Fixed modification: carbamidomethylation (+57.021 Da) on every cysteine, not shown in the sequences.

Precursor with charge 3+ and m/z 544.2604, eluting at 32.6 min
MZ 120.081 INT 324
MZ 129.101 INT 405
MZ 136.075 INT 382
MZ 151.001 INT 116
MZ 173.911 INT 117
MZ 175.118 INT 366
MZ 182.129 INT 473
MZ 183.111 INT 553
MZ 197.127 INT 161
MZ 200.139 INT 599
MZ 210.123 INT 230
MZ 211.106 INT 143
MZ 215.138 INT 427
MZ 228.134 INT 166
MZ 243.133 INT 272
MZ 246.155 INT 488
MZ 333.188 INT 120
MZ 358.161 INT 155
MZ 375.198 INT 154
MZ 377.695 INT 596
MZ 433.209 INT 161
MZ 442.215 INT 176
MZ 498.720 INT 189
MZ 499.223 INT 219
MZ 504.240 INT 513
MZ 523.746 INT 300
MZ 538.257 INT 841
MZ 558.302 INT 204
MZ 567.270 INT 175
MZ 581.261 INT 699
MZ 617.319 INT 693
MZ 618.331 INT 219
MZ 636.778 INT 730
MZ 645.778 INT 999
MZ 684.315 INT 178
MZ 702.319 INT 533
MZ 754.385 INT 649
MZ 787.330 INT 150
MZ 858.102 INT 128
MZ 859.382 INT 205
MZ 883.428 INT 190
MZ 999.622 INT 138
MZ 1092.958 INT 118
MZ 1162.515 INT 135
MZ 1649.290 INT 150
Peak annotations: 175.118 is y1 | 246.155 is y2 | 375.198 is y3 | 504.240 is y4 | 617.319 is y5 | 754.385 is y6 | 377.695 is y6(2+) | 883.428 is y7 | 442.215 is y7(2+) | 523.746 is y8(2+) | 581.261 is y9(2+) | 645.778 is y10(2+) | 702.319 is y11(2+) | 228.134 is b2 | 433.209 is y7-H2O(2+) | 636.778 is y10-H2O(2+) | 210.123 is b2-H2O | 211.106 is b2-NH3 | 567.270 is b5-H2O | 859.382 is b7-H2O | 498.720 is b8-H2O(2+) | 200.139 is a2 | 538.257 is precursor-H2O(3+) | 215.138 is int(IE-CO) | 243.133 is int(IE) | 358.161 is int(IED) | 136.075 is imm. Y | 499.223 is b8-H2O(2+) isotope
Best match: QVIEDYEHLEEAR, 0.99
Calculated monoisotopic mass: 1629.7635 Da
Mass error: -2.5 ppm
Explained intensity: 75%
Cleavages seen: 11 of 12
Source protein: Pre-mRNA-splicing factor SLU7 (sluh-7, Q21278)
Residues: 175-187
Taxon: Caenorhabditis elegans

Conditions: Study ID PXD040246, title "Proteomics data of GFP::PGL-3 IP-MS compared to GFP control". Species: Caenorhabditis elegans. The peptides come from proteins digested with trypsin. MS instrument: Orbitrap Exploris 480 | fragmentation: HCD.